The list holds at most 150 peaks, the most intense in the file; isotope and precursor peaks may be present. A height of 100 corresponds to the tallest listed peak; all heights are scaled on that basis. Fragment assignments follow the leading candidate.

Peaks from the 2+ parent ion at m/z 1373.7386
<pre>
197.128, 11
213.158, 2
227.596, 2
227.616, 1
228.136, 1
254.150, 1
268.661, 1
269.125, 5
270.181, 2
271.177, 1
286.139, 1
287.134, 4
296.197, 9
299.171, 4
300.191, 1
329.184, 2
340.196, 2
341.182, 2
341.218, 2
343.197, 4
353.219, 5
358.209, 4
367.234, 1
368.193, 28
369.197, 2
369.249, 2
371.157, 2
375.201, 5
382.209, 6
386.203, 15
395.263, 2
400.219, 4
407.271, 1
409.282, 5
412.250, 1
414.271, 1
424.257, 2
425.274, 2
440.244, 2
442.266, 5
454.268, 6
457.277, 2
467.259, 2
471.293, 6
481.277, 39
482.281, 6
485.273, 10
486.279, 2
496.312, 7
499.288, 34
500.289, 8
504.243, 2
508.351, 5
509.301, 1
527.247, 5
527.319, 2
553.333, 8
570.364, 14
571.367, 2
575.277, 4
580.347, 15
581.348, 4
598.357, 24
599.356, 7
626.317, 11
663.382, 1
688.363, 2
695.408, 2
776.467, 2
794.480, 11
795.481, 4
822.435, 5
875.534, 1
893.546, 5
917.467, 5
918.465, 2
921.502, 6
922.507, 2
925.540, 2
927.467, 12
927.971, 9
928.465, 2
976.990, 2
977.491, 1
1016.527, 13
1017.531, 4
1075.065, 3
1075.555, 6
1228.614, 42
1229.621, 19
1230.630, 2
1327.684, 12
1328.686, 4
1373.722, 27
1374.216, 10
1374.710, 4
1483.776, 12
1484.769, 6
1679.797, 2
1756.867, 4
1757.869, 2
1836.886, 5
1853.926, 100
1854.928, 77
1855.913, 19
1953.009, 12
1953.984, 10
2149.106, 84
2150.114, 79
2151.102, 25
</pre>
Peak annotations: 375.201: y3, 504.243: y4, 575.277: y5, 688.363: y6, 917.467: y9, 1016.527: y10, 1228.614: y12, 1327.684: y13, 1483.776: y15, 1756.867: y18, 1853.926: y19, 927.467: y19++, 1953.009: y20, 976.990: y20++, 2149.106: y22, 1075.065: y22++, 213.158: b2, 300.191: b3, 442.266: b5, 499.288: b6, 598.357: b7, 695.408: b8, 794.480: b9, 893.546: b10, 287.134: y2-NH3, 1836.886: y19-NH3, 353.219: b4-H2O, 424.257: b5-H2O, 481.277: b6-H2O, 580.347: b7-H2O, 776.467: b9-H2O, 875.534: b10-H2O, 414.271: a5, 471.293: a6, 570.364: a7, 197.128: int(VP), 228.136: int(AGV), 254.150: int(GVP), 286.139: int(EGV), 296.197: int(VPV), 299.171: int(AAGV), 329.184: int(VSAA), 341.182: int(VPGS), 343.197: int(ASAL), 371.157: int(PGSE), 395.263: int(VPVV), 527.247: int(PGSEGV), 482.281: b6-H2O iso1, 500.289: b6 iso1, 571.367: a7 iso1, 581.348: b7-H2O iso1, 599.356: b7 iso1, 795.481: b9 iso1, 918.465: y9 iso1, 927.971: y19++ iso1, 928.465: y19++ iso2, 977.491: y20++ iso1, 1017.531: y10 iso1, 1229.621: y12 iso1, 1230.630: y12 iso2, 1328.686: y13 iso1, 1484.769: y15 iso1, 1757.869: y18 iso1, 1854.928: y19 iso1, 2150.114: y22 iso1, 2151.102: y22 iso2
Candidate: LVSAAGVPVVPGSEGVVPDVASALAEAER (prob. 99%)
PTMs: none
Theoretical neutral mass: 2745.4549 Da
Bond coverage: 18 of 28
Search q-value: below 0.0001

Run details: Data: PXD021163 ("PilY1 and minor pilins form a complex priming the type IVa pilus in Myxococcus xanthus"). Sampled organism(s): Myxococcus xanthus DK 1622. Sample conditions: strain: DK1622 derivative. Digestion: trypsin. MS used: Q Exactive.